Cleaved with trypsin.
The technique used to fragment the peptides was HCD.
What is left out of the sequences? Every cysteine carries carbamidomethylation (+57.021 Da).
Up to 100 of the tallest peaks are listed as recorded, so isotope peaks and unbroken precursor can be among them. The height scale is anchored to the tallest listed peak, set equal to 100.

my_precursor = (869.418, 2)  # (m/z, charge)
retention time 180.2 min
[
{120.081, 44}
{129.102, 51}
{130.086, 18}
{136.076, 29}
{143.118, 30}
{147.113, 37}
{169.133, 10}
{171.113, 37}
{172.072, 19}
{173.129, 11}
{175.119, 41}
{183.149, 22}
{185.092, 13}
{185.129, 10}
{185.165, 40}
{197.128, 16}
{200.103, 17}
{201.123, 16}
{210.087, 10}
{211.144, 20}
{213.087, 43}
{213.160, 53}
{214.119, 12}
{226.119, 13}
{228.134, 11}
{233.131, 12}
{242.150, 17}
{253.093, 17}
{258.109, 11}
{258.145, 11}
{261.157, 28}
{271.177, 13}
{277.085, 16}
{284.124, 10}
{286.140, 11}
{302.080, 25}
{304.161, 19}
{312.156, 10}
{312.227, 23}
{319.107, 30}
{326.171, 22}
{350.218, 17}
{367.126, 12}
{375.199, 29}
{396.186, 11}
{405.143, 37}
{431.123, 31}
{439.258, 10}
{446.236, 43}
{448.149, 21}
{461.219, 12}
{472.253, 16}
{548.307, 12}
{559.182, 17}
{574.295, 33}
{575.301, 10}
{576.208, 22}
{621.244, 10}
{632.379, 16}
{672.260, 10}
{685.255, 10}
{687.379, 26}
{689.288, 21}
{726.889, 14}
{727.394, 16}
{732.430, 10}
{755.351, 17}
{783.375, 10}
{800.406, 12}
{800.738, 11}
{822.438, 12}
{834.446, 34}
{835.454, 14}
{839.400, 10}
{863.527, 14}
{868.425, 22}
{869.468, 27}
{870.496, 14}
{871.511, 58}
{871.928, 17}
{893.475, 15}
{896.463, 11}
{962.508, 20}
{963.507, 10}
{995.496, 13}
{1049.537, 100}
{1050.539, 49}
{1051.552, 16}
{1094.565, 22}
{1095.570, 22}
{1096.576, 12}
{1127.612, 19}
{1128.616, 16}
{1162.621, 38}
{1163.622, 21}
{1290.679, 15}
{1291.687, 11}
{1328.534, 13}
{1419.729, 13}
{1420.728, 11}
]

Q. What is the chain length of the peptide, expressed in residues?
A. The peptide has 14 residues.

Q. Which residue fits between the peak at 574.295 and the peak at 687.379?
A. The interval measures 113.084 and matches leucine or isoleucine (L/I), residue mass 113.084.

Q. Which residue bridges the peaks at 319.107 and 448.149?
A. Observed 129.042, residue mass 129.043, matched to glutamate (E).

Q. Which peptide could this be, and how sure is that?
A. [+43.0058]-QM[+15.9949]EQISQFLQAAER [highly likely, 90%]

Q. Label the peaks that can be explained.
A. 175.119 y1 | 304.161 y2 | 375.199 y3 | 446.236 y4 | 574.295 y5 | 687.379 y6 | 834.446 y7 | 962.508 y8 | 1049.537 y9 | 1162.621 y10 | 1290.679 y11 | 1419.729 y12 | 172.072 b1 | 319.107 b2 | 448.149 b3 | 576.208 b4 | 689.288 b5 | 302.080 b2-NH3 | 431.123 b3-NH3 | 559.182 b4-NH3 | 672.260 b5-NH3 | 405.143 M[+15.9949]EQ internal | 120.081 immonium F | 575.301 y5 iso1 | 835.454 y7 iso1 | 963.507 y8 iso1 | 1050.539 y9 iso1 | 1163.622 y10 iso1 | 1291.687 y11 iso1 | 1420.728 y12 iso1

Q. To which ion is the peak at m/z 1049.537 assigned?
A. At m/z 1049.537 the ion is y9, which denotes the last 9 residues (SQFLQAAER), charge 1+.